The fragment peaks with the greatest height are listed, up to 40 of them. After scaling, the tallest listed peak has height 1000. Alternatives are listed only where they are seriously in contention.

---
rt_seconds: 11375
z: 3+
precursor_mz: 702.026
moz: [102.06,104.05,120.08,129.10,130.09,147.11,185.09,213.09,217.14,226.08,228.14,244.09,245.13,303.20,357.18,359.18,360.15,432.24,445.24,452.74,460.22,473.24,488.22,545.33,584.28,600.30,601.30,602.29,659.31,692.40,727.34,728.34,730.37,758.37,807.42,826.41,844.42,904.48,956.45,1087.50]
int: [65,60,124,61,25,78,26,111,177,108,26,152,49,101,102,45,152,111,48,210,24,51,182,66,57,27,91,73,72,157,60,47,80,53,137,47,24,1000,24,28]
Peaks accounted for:
| m/z | ion |
|---|---|
| 147.11 | y1 |
| 303.20 | y3 |
| 432.24 | y4 |
| 545.33 | y5 |
| 692.40 | y6 |
| 807.42 | y7 |
| 904.48 | y8 |
| 452.74 | y8^2 |
| 245.13 | b2 |
| 359.18 | b3 |
| 488.22 | b4 |
| 601.30 | b5 |
| 844.42 | b8 |
| 1087.50 | b10 |
| 129.10 | y1-18 |
| 130.09 | y1-17 |
| 584.28 | b5-17 |
| 727.34 | b7-18 |
| 728.34 | b7-17 |
| 826.41 | b8-18 |
| 217.14 | a2 |
| 460.22 | a4 |
| 185.09 | int PD-28 |
| 213.09 | int PD |
| 226.08 | int NE-18 |
| 228.14 | int LN |
| 244.09 | int NE |
| 357.18 | int LNE |
| 360.15 | int PDF |
| 473.24 | int IPDF |
| 659.31 | int PDFIEG |
| 102.06 | E immonium |
| 104.05 | M immonium |
| 120.08 | F immonium |
Suggested sequence: MLNEIGSVENIPDFIEGVK (0.99)
Modified residues: none; Formula: C93H150N22O31S; Share of listed intensity explained: 93%; Cleavages seen: 13 of 18; Residues whose order the peaks leave open: M1-L2, G6-V8, E9-N10, G17-V18

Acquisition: The protease here was trypsin. Acquisition instrument: Q Exactive.